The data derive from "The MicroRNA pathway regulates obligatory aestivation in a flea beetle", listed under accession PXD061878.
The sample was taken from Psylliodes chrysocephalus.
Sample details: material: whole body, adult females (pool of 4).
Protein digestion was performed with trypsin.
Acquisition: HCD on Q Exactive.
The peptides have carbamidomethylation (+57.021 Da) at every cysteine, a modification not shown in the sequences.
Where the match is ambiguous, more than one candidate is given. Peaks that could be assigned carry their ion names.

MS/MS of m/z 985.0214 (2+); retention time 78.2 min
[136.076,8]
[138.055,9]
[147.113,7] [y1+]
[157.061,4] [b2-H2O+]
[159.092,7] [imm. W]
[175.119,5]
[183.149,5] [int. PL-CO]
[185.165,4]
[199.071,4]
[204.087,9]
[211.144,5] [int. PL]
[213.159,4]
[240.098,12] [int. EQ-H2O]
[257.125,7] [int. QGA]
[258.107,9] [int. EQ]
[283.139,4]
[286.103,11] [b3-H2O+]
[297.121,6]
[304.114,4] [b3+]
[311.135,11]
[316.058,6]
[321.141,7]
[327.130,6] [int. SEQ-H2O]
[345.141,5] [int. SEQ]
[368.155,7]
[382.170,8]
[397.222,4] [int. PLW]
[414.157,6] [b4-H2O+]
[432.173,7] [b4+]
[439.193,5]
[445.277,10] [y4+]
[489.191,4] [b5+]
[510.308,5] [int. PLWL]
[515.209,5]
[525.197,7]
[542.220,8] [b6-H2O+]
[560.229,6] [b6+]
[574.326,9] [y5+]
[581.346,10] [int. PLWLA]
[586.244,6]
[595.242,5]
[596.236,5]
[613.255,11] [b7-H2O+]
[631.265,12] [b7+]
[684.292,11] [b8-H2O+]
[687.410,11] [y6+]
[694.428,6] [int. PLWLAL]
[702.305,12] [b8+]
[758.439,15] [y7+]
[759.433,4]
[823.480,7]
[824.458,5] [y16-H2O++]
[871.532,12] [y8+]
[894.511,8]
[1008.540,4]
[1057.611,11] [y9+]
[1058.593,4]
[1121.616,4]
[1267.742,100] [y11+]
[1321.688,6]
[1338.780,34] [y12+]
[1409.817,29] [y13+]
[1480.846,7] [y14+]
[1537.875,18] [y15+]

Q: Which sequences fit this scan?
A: SSEQGAAAPLWLALEANLK, confident, 99%

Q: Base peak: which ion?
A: The peak at m/z 1267.742 is the ion y11+, which here means the last 11 residues (PLWLALEANLK), charge 1+.